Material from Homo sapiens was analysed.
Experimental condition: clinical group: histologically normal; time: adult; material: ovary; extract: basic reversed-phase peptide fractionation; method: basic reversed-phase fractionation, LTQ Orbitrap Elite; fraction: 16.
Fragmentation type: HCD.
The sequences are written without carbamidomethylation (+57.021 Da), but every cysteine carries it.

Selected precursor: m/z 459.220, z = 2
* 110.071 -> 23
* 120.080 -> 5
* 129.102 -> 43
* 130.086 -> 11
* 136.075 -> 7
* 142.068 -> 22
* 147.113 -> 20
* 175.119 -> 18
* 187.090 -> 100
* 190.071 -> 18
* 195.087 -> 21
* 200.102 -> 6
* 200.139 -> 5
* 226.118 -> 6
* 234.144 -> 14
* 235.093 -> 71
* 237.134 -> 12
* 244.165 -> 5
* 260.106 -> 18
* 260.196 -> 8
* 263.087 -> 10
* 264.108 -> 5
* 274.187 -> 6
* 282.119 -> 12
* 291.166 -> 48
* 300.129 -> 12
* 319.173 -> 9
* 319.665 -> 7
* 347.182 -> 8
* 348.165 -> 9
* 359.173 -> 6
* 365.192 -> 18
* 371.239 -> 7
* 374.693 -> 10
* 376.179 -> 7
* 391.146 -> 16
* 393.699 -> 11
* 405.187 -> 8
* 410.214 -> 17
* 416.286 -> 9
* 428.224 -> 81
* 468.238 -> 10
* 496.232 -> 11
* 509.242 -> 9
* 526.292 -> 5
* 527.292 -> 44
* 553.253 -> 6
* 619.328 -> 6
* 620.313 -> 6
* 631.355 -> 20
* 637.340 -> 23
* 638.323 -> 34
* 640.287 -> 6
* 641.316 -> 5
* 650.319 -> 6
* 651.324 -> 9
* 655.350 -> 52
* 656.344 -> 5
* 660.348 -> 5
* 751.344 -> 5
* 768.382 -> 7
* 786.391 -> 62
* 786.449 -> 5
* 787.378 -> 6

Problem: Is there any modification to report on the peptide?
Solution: No, nothing to report.

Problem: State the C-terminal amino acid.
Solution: K, that is, lysine.

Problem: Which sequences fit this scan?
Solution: MMQVHGSK (confidence 0.99)

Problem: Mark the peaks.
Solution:
  428.224 y4
  235.093 a2
  786.391 y7
  655.350 y6
  291.166 y3
  527.292 y5
  129.102 y1-H2O
  638.323 y6-NH3
  110.071 Imm-H
  637.340 y6-H2O
  195.087 internal HG
  147.113 y1
  260.106 internal MQ
  365.192 internal QVH
  410.214 y4-H2O
  391.146 b3
  234.144 y2
  282.119 internal HGS
  237.134 internal VH
  393.699 y7^2+
  496.232 internal MQVH
  130.086 y1-NH3
  263.087 b2
  319.173 y6-H2O^2+
  768.382 y7-H2O
  319.665 y6-NH3^2+
  359.173 internal MQV
  264.108 internal HGS-H2O

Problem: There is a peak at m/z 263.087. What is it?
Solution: mz=263.087; ion=b2; description=the first 2 residues (MM), charge 1+

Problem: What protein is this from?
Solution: Mitochondrial adenyl nucleotide antiporter SLC25A24 (SLC25A24, Q6NUK1), residues 221 to 228.

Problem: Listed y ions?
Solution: y1, y2, y3, y4, y5, y6 and y7.